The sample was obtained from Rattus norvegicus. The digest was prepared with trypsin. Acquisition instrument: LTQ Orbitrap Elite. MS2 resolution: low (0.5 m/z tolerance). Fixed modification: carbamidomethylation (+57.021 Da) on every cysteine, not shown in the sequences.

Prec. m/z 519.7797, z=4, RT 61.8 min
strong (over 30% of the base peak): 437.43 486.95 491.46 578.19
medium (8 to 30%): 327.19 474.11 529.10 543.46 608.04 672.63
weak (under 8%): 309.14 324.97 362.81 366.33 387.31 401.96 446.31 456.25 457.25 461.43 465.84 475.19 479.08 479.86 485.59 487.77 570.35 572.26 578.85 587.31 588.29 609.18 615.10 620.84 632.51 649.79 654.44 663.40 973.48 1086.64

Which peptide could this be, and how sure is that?
#1 ESQFLKEELVAAVDDVRK, 99%

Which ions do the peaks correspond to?
y13 3+ 491.46; y15 3+ 578.19; y9 2+ 486.95; y8 2+ 437.43; y10 2+ 543.46; b4-H2O 474.11; y12 2+ 672.63; y14 3+ 529.10; y11 2+ 608.04; b3-H2O 327.19; b5-H2O 587.31; b8-H2O 973.48; b9-H2O 1086.64; y6 2+ 366.33; y16 3+ 620.84; y5 632.51; b5-H2O isotope 588.29

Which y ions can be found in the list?
y5, y6, y8, y9, y10, y11, y12, y13, y14, y15 and y16.

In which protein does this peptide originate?
Catenin alpha-1 (Ctnna1, Q5U302), residues 96 to 113; it is shared, with other genes numbering 1.